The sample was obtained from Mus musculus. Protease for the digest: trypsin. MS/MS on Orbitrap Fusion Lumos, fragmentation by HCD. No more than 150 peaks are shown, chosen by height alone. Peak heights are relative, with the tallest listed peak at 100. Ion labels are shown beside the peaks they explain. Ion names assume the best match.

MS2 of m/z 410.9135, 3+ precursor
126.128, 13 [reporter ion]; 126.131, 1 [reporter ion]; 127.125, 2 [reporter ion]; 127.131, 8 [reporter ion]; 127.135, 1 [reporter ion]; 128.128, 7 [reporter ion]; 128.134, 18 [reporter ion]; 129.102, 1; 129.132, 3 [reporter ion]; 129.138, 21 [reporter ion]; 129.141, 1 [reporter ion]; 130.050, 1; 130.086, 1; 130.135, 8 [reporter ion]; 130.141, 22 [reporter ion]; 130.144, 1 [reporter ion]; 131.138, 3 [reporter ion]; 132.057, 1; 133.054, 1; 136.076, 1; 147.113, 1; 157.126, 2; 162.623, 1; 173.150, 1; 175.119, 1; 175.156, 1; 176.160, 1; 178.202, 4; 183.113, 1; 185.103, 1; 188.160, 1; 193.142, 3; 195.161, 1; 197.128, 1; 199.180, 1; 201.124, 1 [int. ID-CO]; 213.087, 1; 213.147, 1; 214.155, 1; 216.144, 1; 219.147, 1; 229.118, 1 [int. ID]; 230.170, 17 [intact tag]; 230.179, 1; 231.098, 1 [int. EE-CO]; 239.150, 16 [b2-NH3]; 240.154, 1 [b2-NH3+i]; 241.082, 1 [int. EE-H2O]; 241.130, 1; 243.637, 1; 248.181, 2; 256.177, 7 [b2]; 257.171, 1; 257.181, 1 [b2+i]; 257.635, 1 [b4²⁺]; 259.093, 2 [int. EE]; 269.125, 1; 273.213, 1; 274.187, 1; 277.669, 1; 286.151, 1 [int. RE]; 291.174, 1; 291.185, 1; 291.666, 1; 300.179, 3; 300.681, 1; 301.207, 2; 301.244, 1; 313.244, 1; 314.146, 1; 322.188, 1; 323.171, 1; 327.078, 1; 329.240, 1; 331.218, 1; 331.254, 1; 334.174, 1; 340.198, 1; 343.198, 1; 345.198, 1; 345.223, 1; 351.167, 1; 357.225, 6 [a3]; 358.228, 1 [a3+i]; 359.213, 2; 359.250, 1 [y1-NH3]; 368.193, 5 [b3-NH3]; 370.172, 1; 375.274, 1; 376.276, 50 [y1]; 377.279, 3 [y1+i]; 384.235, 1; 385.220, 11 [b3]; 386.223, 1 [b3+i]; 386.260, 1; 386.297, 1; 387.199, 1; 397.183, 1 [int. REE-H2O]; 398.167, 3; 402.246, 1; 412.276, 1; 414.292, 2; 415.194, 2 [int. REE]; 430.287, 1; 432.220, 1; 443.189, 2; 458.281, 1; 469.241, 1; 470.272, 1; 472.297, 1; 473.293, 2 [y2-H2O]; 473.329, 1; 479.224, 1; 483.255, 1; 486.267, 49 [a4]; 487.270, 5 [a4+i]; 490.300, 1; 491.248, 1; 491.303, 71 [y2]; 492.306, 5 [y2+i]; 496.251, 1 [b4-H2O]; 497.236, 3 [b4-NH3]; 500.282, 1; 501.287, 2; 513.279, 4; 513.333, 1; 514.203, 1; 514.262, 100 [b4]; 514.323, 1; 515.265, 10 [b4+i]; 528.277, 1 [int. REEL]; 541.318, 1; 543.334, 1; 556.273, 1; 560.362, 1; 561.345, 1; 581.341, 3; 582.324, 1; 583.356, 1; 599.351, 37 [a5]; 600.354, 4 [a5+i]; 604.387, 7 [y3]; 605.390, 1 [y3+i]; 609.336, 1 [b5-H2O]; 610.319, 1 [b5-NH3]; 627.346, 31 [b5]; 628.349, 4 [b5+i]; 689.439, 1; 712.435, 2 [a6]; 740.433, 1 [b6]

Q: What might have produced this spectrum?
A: {"VREELIDK[TMT6plex]": "secure, 99%"}

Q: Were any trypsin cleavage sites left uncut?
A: missed=1; after R2.

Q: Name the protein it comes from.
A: Isoleucine--tRNA ligase, cytoplasmic (Iars1, Q8BU30), residues 809 to 816.